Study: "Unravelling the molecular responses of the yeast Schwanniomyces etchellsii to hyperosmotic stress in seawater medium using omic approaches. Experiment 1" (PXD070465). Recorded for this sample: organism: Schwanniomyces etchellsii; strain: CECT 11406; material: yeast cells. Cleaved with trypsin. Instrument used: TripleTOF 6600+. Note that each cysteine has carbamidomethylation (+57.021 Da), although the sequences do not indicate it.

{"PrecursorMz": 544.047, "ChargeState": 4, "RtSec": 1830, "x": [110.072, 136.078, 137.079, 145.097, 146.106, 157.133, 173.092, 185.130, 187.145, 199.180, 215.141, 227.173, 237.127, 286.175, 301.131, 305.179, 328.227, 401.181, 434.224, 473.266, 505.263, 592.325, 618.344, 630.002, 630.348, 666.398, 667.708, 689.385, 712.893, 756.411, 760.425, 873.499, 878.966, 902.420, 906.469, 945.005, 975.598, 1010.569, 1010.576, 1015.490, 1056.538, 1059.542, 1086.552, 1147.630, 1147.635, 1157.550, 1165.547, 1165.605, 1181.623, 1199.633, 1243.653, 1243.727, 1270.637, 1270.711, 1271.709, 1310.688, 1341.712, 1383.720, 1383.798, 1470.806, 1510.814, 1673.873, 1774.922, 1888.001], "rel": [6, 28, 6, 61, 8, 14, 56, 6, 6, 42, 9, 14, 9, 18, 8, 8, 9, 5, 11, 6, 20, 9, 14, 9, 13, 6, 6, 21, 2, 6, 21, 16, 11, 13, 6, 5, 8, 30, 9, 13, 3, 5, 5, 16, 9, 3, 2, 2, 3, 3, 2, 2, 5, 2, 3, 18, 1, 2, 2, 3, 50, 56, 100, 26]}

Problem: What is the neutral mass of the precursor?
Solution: 2172.159 Da [(m/z − 1.00728) × 4].

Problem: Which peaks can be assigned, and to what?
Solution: 305.179 is y3 +SAK, 434.224 is y4 +E, 505.263 is y5 +A, 618.344 is y6 +L, 689.385 is y7 +A, 760.425 is y8 +A, 873.499 is y9 +I, 1010.569 is y10 +H, 1147.630 is y11 +H, 1310.688 is y12 +Y, 1510.814 is y14 +SL, 1673.873 is y15 +Y, 1774.922 is y16 +T, 1888.001 is y17 +I, 630.002 is y17+++, 667.708 is y18+++ +I, 173.092 is b2 +TA, 286.175 is b3 +I, 878.966 is y16-H2O++, 145.097 is a2, 157.133 is int. AI-CO, 185.130 is int. AI, 187.145 is int. IT-CO, 215.141 is int. IT, 301.131 is int. YH, 110.072 is immonium H, 136.078 is immonium Y, 137.079 is immonium Y 13C

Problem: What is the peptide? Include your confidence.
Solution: TAIITYSLYHHIAALAESAK, probability 0.99